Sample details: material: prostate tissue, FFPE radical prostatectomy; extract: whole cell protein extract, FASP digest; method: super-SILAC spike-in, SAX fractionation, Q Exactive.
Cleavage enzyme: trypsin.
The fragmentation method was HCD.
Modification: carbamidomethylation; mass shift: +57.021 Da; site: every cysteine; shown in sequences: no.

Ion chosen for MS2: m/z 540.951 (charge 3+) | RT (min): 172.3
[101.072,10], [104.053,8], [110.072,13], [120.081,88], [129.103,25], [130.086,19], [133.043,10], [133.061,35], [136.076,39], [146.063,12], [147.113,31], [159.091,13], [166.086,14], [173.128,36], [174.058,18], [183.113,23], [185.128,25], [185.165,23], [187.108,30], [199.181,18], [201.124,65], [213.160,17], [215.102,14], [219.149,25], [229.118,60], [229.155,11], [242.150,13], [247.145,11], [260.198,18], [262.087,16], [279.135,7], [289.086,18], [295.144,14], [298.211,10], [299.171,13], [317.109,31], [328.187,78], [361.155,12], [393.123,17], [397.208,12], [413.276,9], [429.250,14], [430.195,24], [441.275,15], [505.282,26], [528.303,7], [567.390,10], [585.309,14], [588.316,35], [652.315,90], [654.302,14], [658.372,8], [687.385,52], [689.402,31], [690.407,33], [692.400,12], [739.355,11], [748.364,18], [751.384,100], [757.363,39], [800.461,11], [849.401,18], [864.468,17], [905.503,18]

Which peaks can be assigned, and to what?
751.384 (y(6)); 652.315 (y(5)); 328.187 (b(3)); 201.124 (a(2)); 229.118 (b(2)); 687.385 (y(6)-CH4SO); 588.316 (y(5)-CH4SO); 317.109 (int. SND); 147.113 (y(1)); 505.282 (y(4)); 129.103 (y(1)-H2O); 430.195 (int. LSND); 130.086 (y(1)-NH3); 260.198 (y(2)); 864.468 (y(7)); 441.275 (b(4)); 361.155 (int. VM[Oxidation]N); 739.355 (b(7)-H2O); 413.276 (a(4)); 104.053 (Imm-M); 528.303 (b(5))

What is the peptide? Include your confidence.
{"LDVLSNDLVM[Oxidation]NMLK": "very likely"}

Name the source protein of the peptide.
Fructose-1,6-bisphosphatase 1 (FBP1, P09467), residues 74 to 87.

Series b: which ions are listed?
b2, b3, b4 and b5.

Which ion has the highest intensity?
The ion y(6) gives the peak at m/z 751.384; it corresponds to the last 6 residues (VMNMLK), charge 1+.

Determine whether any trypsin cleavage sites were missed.
No.